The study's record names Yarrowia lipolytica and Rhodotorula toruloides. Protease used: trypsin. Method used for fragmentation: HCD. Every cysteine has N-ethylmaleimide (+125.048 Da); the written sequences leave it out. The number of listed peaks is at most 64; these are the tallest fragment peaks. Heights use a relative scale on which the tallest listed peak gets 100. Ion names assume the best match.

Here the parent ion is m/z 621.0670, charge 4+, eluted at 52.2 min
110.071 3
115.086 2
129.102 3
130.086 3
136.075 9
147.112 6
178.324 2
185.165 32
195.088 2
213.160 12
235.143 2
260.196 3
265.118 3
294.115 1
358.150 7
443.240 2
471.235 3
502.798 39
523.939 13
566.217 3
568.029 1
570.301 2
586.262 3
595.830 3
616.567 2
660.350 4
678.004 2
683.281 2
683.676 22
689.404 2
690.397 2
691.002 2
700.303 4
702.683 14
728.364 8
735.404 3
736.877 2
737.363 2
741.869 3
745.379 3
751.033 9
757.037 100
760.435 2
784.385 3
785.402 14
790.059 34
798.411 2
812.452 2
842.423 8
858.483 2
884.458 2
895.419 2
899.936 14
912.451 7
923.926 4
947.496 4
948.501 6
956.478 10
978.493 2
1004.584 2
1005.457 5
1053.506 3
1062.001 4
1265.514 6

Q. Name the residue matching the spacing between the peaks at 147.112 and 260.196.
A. A residue mass of 113.084, that of leucine or isoleucine (L/I), matches the observed gap of 113.084.

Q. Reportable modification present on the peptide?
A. Yes, the peptide carries oxidation on H10.

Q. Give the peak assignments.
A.
  147.11 y1
  260.20 y2
  735.40 y7
  1004.58 y9
  502.80 y9++
  595.83 y11++
  660.35 y12++
  736.88 y13++
  785.40 y14++
  523.94 y14+++
  842.42 y15++
  899.94 y16++
  956.48 y17++
  683.68 y18+++
  702.68 y19+++
  757.04 y20+++
  568.03 y20++++
  790.06 y21+++
  213.16 b2
  570.30 b5
  798.41 b7
  912.45 b8
  129.10 y1-H2O
  130.09 y1-NH3
  728.36 y13-NH3++
  185.17 a2
  884.46 a8
  616.57 precursor-H2O++++
  195.09 int GH
  358.15 int YGH
  471.24 int YGHL
  566.22 int PH[+15.9949]EAD
  110.07 H immonium
  136.08 Y immonium

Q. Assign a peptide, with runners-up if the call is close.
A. IVYGHLDNPH[+15.9949]EADIRPGASYLK, probable, 90%